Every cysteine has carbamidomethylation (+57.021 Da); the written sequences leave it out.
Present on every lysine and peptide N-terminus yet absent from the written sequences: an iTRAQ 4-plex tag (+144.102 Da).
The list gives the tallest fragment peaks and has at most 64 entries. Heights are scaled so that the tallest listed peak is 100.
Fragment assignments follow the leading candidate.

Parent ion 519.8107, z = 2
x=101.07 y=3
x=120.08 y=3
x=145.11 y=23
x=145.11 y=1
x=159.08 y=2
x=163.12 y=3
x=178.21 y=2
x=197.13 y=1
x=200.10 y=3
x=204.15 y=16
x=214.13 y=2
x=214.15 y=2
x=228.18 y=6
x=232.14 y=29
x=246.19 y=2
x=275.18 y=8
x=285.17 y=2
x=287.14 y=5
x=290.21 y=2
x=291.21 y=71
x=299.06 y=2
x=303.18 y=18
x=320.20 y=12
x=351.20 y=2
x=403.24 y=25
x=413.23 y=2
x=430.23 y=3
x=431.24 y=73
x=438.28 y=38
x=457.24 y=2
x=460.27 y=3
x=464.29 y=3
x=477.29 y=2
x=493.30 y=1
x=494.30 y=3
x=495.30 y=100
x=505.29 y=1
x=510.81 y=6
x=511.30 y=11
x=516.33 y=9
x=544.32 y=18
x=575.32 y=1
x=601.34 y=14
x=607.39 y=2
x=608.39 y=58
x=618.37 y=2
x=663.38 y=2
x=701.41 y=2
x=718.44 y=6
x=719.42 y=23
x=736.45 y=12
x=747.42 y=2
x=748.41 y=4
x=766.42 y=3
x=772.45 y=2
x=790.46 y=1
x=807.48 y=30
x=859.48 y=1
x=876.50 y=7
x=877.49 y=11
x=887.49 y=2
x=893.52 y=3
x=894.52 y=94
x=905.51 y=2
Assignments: {"y1": 291.21, "y2": 438.28, "y3": 495.30, "y4": 608.39, "y5": 736.45, "y6": 807.48, "b1": 232.14, "b2": 303.18, "b3": 431.24, "b4": 544.32, "b5": 601.34, "b6": 748.41, "y3-H2O": 477.29, "y5-NH3": 719.42, "y6-NH3": 790.46, "b2-H2O": 285.17, "b3-H2O": 413.23, "a1": 204.15, "a2": 275.18, "a3": 403.24, "a4": 516.33, "parent-H2O²⁺": 510.81, "parent-NH3²⁺": 511.30, "internal-AQ": 200.10, "Q immonium": 101.07, "F immonium": 120.08, "whole tag": 145.11}
Peptide: SAQLGFK
Est. probability: 99%
PTMs: only the fixed ones | Elemental formula: C42[13C]6H79N11[15N]2O12 | Calculated monoisotopic mass: 1037.6113 Da | Matched intensity: 75% | Bonds covered: 6 of 6 | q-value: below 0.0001 | Species: Mus musculus

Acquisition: The specimen is from Mus musculus. Recorded for this sample: material: sperm; itraq mix: Cmtm4 knockout and wild type. For digestion, trypsin was used. Instrument for these spectra: Q Exactive.